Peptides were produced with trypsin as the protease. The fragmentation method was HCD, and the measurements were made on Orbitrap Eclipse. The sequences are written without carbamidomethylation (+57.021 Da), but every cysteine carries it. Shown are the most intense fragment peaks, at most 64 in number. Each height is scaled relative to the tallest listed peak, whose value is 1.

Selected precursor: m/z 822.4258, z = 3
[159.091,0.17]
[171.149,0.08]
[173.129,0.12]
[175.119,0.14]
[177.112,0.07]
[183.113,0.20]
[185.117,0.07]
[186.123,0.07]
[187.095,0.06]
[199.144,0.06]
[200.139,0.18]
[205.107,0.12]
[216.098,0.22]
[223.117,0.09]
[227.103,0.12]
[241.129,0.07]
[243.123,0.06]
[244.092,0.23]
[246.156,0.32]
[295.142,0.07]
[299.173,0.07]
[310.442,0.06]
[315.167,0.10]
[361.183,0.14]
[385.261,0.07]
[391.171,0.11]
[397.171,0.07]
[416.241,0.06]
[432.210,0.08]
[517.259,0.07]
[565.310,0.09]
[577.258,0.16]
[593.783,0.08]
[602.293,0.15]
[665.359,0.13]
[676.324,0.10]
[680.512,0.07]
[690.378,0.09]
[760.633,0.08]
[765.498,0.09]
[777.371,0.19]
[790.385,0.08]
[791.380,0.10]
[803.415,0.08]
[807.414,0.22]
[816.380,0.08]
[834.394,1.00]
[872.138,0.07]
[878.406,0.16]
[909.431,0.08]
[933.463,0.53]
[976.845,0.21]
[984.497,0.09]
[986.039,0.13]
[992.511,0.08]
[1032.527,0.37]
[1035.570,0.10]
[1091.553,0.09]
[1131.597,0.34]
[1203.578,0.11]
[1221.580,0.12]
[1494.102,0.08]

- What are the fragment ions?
  y(1) at 175.119, y(2) at 246.156, y(3) at 361.183, y(5) at 577.258, y(6) at 676.324, y(7) at 777.371, y(8) at 834.394, y(9) at 933.463, y(10) at 1032.527, y(11) at 1131.597, b(2) at 295.142, b(5) at 565.310, b(7) at 807.414, b(9) 2+ at 517.259, b(11) at 1221.580, y(8)-H2O at 816.380, b(7)-NH3 at 790.385, b(11)-H2O at 1203.578, b(11)-H2O 2+ at 602.293, internal-VV-CO at 171.149, internal-VV at 199.144, internal-KA at 200.139, internal-PE at 227.103

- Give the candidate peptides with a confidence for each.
  FFKAANQPESTIVVVGTVTDDAR, probability 99%

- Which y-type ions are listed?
  y1, y2, y3, y5, y6, y7, y8, y9, y10 and y11.